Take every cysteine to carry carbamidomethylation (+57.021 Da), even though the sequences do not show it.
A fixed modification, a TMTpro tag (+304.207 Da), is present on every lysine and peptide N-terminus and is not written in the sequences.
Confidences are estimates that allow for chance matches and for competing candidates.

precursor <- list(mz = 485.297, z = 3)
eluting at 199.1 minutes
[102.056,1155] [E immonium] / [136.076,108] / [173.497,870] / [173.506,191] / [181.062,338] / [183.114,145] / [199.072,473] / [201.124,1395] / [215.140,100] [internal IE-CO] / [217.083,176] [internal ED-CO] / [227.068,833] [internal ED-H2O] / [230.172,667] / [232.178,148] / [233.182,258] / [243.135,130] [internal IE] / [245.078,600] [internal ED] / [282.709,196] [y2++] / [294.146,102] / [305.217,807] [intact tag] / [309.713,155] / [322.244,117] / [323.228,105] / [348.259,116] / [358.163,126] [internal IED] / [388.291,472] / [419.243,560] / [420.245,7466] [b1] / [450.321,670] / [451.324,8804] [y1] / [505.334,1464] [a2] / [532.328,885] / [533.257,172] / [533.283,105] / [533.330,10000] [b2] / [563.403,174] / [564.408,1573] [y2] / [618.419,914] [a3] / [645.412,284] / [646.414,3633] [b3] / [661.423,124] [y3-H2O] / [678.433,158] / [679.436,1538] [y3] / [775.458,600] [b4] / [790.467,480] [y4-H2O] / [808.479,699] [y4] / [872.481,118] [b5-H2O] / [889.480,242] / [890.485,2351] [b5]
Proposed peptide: DLIEDLK
Posterior probability: 0.99
Molecular formula: C53[13C]14H114N10[15N]4O20 | Monoisotopic mass: 1452.8685 Da | Intensity explained: 83% | Bond coverage: 6 of 6 | Neutral mass: 1452.869 Da | Order not shown by the fragments: none

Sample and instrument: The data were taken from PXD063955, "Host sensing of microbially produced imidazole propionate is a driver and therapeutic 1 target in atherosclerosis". The sample material stems from Mus musculus. The protease used was trypsin. The spectra come from Orbitrap Fusion, and fragmentation was by HCD.